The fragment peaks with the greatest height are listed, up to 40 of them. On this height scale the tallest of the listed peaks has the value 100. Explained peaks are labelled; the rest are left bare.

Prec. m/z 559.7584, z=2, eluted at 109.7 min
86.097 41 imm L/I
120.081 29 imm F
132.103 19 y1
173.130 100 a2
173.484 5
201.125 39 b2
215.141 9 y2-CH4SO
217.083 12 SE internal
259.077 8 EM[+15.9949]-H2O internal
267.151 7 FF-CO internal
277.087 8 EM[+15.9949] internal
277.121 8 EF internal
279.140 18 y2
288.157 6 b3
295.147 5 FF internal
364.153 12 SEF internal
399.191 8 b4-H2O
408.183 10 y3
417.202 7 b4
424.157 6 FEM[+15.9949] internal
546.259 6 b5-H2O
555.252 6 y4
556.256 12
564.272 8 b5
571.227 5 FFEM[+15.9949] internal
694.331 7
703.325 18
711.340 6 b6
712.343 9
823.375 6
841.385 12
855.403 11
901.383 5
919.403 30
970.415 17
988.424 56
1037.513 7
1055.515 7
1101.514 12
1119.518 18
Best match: SLSEFFEM[+15.9949]L
Confidence: confident
Modifications: oxidation on M8
Theoretical neutral mass: 1117.5002 Da
Bonds covered: 7 of 8
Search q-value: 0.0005
Species: Homo sapiens
Observed mass: 1117.502 Da

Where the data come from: The sample originates from Homo sapiens. A protease was not used on the sample before the peptides were measured. Measured on Orbitrap Fusion.